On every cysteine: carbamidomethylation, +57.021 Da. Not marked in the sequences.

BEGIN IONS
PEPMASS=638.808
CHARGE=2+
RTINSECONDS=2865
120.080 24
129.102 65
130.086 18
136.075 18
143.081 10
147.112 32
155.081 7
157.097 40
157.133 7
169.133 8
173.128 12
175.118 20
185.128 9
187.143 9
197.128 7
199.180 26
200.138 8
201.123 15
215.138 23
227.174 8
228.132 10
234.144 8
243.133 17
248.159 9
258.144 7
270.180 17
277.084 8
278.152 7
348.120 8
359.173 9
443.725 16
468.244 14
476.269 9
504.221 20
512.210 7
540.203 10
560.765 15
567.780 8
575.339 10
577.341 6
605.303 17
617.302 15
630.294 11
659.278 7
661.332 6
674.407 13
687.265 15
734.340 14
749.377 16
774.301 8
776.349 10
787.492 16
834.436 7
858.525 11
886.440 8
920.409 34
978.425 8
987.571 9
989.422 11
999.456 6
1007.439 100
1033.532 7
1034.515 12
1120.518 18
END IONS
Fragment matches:
1007.439	y9
129.102	a1
157.097	b1
920.409	y8
147.112	y1
120.080	F immonium
504.221	y9++
130.086	y1-NH3
1120.518	y10
270.180	b2
605.303	y5
560.765	y10++
201.123	int IS
734.340	y6
468.244	y4
173.128	int IS-CO
630.294	p-NH3++
989.422	y9-H2O
234.144	y2
258.144	int ISG
Putative peptide: (+43.01)-LISGEEHFSSK (confidence 99%)
Molecular formula: C55H85N15O20 | Monoisotopic mass: 1275.6095 Da | Matched intensity: 51% | Protein: DCN1-like protein 5 (DCUN1D5, Q9BTE7) | Protein positions: 39-49 | Observed mass: 1275.601 Da | Order taken from the database: G4-E5, F8-S9

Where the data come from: Material from Homo sapiens was analysed. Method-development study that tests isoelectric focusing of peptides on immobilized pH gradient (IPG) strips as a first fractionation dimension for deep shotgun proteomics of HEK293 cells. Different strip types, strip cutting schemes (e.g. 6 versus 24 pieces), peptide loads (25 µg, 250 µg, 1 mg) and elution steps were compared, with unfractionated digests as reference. Experimental condition: run type: fraction series; strain: HEK293; material: cells; dose: 1 mg peptide; fraction: 02. The peptides result from digestion with trypsin. Acquired with HCD fragmentation.